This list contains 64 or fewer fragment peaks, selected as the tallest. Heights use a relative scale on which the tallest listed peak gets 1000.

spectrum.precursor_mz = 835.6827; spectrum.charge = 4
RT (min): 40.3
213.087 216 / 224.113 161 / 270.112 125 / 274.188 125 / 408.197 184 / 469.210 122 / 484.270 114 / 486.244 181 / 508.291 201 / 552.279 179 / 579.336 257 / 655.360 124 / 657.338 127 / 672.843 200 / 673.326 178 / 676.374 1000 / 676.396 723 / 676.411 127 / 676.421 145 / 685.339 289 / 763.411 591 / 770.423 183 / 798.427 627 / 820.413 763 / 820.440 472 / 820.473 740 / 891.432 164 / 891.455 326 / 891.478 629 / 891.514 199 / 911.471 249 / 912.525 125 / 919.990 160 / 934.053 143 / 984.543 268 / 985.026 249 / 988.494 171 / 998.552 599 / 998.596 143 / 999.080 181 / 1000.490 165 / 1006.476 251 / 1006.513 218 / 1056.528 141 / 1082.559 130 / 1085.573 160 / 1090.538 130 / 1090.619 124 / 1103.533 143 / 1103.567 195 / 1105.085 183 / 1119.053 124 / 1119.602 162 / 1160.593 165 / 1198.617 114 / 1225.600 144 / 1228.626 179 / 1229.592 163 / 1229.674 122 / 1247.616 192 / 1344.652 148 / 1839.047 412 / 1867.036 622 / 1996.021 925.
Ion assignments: 274.188 y2 +VR, 508.291 y4 +FS, 579.336 y5 +A, 676.374 y6 +P, 763.411 y7 +S, 820.440 y8 +G, 891.478 y9 +A, 1006.513 y10 +D, 1103.533 y11 +P, 552.279 y11++, 1160.593 y12 +G, 1247.616 y13 +S, 1344.652 y14 +P, 672.843 y14++, 1056.528 y21++, 486.244 b4, 685.339 b6 +QA, 798.427 b7 +L, 911.471 b8 +L, 998.552 b9 +S, 1228.626 b11 +TE, 1867.036 b17, 1996.021 b18 +E, 1090.538 b20++ +PS, 1119.053 b21++ +G, 988.494 y10-H2O, 1085.573 y11-H2O, 1229.592 y13-H2O, 469.210 b4-NH3, 1082.559 b10-NH3, 657.338 a6, 770.423 a7, 1839.047 a17, 213.087 int(PD), 270.112 int(GPD)
ID: AREEQALLSTEIVNRGVEPSGPDAGSPAFSVR 0.99
Chemical formula: C142H231N43O50; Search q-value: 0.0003; Observed mass: 3338.702 Da; Order taken from the database: A1-E4, Q5-A6, T10-E11, I12-V17, F29-S30, V31-R32

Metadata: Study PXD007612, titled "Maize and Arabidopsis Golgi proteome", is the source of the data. The study covers Arabidopsis thaliana and Zea mays. The protease here was trypsin. The spectra were recorded on TripleTOF 5600.